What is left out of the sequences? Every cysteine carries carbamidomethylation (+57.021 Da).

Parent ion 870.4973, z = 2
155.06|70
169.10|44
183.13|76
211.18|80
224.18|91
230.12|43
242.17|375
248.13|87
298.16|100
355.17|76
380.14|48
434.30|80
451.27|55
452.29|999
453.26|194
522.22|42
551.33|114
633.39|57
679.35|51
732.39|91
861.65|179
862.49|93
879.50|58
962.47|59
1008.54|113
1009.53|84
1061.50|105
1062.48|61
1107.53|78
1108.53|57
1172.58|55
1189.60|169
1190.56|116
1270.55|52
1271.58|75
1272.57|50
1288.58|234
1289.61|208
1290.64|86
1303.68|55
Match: K[Label:13C(6)15N(2)]ENGPVVETVQVPLSK[Label:13C(6)15N(2)] - high, 99%
Elemental formula: C64[13C]12H130N16[15N]4O25
Calculated mass: 1738.9800 Da
Share of listed intensity explained: 87%
Bond coverage: 12 of 15
Protein: Polyribonucleotide nucleotidyltransferase 1, mitochondrial (PNPT1, Q8TCS8)
Residues: 601-616
Protein's organism: Homo sapiens
Precursor neutral mass: 1738.980 Da
Order not shown by the fragments: K1-N3, P5-V6
Peak identities: y1 (155.06); y2-H2O (224.18); y2 (242.17); b2-H2O (248.13); y3 (355.17); b3 (380.14); y4-H2O (434.30); y4 (452.29); y4 iso1 (453.26); y5 (551.33); b6 (633.39); y6 (679.35); b7 (732.39); p-H2O++ (861.65); y8 (879.50); b9 (962.47); y9 (1008.54); y9 iso1 (1009.53); b10 (1061.50); b10 iso1 (1062.48); y10 (1107.53); y10 iso1 (1108.53); b11-NH3 (1172.58); b11 (1189.60); b11 iso1 (1190.56); b12-H2O (1270.55); b12-NH3 (1271.58); b12-NH3 iso1 (1272.57); b12 (1288.58); b12 iso1 (1289.61); y12 (1303.68)

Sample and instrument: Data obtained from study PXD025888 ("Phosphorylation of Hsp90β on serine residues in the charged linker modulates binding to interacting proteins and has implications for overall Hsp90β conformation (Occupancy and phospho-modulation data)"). The sample is from Homo sapiens. Tandem mass spectra were obtained on Orbitrap Fusion. Fragments were measured at unit resolution, so match them within 0.5 m/z.